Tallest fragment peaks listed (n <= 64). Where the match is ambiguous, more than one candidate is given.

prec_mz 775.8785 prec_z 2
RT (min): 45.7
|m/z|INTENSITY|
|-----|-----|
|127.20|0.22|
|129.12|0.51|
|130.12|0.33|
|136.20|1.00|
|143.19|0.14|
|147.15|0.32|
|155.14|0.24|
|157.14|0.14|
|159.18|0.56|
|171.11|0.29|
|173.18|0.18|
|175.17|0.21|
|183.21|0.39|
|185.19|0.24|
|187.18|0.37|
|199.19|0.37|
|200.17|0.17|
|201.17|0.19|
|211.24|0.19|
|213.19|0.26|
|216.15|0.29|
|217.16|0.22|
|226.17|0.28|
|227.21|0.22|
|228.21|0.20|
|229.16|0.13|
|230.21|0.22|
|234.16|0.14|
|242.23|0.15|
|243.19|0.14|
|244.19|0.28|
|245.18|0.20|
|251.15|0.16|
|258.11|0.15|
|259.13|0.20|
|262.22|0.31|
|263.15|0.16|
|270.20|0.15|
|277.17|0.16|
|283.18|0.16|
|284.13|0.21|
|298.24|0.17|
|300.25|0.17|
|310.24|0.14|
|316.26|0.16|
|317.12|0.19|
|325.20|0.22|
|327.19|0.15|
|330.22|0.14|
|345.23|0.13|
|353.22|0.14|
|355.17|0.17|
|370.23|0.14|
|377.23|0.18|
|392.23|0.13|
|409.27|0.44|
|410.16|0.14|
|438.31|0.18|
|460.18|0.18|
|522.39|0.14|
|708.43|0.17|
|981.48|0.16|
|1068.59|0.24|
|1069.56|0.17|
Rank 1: TNGPLSSADWIFDK (almost certain, 99%)
Molecular formula: C70H103N17O23 | Calculated monoisotopic mass: 1549.7413 Da | Matched intensity: 31% | Bonds covered: 9 of 13 | Protein's organism: Apis mellifera | Precursor neutral mass: 1549.742 Da | Order not fixed by the main ion series: T1-N2, G3-P4, S7-D9
Fragment assignments: 129.12 y1-18 | 147.15 y1 | 159.18 imm W | 199.19 b2-17 | 216.15 b2 | 244.19 y2-18 | 262.22 y2 | 353.22 b4-17 | 370.23 b4 | 392.23 y3-17 | 409.27 y3 | 410.16 y3 13C | 522.39 y4 | 708.43 y5 | 981.48 y8 | 1068.59 y9 | 1069.56 y9 13C

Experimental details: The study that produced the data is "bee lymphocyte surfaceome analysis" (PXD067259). Organism of origin: Apis mellifera. Sample details: material: hemocytes; extract: cell-surface tryptic shaving peptides. The proteins were cleaved with trypsin. MS/MS on Orbitrap Exploris 240, fragmentation by HCD. MS2 resolution: low (0.5 m/z tolerance).